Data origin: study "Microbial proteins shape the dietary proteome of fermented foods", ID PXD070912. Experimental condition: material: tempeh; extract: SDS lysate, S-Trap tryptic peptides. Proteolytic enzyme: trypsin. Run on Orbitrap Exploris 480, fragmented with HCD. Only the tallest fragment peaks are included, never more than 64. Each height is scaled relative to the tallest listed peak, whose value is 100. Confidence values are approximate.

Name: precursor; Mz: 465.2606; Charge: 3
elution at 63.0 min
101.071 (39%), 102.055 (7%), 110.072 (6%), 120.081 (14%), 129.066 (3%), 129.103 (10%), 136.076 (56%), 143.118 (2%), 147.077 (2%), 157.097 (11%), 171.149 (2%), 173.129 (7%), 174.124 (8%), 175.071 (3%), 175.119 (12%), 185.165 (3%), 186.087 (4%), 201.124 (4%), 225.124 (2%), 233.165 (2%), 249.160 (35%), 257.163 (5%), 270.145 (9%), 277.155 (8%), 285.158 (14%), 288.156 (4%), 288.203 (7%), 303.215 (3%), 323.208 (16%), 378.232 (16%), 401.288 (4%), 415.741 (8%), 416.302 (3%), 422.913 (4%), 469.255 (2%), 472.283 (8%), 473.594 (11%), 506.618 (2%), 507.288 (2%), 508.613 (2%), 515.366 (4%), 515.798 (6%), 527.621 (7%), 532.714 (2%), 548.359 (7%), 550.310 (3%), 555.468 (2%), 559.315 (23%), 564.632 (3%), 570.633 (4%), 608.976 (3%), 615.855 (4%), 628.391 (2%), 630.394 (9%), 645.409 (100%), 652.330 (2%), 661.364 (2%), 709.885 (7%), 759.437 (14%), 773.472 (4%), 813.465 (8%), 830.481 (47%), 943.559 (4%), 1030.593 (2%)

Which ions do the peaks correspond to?
175.119: y1 +R
303.215: y2 +K
416.302: y3 +I
515.366: y4 +V
630.394: y5 +D
759.437: y6 +E
830.481: y7 +A
415.741: y7 2+
943.559: y8 +I
472.283: y8 2+
1030.593: y9 +S
515.798: y9 2+
559.315: y10 2+ +S
615.855: y11 2+ +L
277.155: b2 +YL
507.288: y9-NH3 2+
550.310: y10-H2O 2+
249.160: a2
270.145: int LSS-H2O
288.156: int LSS
102.055: Imm-E
136.076: Imm-Y

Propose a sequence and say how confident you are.
- YLSSIAEDVIKR	99%

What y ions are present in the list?
y1, y2, y3, y4, y5, y6, y7, y8, y9, y10 and y11.

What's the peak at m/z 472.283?
m/z 472.283, ion y8 2+, the last 8 residues (IAEDVIKR), charge 2+.

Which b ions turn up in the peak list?
b2.